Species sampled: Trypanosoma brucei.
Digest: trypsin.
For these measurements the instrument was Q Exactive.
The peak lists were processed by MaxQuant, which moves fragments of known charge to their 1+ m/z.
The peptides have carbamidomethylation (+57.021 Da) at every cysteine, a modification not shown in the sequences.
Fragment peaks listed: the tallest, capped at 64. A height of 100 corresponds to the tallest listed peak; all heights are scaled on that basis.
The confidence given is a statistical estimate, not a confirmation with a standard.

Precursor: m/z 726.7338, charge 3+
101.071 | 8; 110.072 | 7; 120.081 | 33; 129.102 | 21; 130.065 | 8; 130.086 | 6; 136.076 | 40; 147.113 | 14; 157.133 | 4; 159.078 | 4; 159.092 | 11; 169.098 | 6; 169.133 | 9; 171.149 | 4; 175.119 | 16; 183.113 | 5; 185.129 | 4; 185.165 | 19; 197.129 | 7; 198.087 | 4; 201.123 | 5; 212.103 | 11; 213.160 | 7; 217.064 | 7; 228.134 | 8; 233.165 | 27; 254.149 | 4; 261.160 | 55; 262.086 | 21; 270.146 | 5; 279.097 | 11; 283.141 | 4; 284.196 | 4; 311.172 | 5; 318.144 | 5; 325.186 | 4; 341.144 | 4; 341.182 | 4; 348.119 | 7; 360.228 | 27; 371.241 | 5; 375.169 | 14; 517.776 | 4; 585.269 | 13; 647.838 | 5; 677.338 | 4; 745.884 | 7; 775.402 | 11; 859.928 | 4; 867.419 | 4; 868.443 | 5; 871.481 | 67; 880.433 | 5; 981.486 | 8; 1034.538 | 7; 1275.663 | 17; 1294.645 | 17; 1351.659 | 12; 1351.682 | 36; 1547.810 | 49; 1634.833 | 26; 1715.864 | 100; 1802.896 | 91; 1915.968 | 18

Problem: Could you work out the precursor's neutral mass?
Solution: That works out to 2177.180 Da: (m/z − 1.00728) × 3.

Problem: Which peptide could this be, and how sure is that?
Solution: LFVIASPVGPYYPSGMKPVR
P(correct): 0.99

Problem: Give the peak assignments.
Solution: y8+ = 871.481; b2+ = 261.160; y14+ = 1547.810; imm. Y = 136.076; y12+ = 1351.682; imm. F = 120.081; b3+ = 360.228; a2+ = 233.165; y15+ = 1634.833; int. VI-CO = 185.165; y11+ = 1294.645; y1+ = 175.119; int. PV-CO = 169.133; int. VI = 213.160; int. PV = 197.129; y9+ = 1034.538; y3+ = 371.241; int. GPY = 318.144; y11++ = 647.838; int. IA = 185.129; int. IA-CO = 157.133; y9++ = 517.776; int. PVG = 254.149; int. SPVG = 341.182; int. AS = 159.078; int. VIA = 284.196

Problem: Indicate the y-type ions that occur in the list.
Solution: y1, y3, y8, y9, y11, y12, y14 and y15.

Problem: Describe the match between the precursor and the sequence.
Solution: The calculated value is m/z 726.7308, and the resulting error is +4.1 ppm.

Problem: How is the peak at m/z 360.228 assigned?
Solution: The identity of the m/z 360.228 peak is b3+: the first 3 residues (LFV), charge 1+.

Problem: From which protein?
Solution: Branched-chain amino acid aminotransferase, putative (30M24.285, Q586R0), residues 161 to 180; the same sequence is also encoded elsewhere (other genes: 1).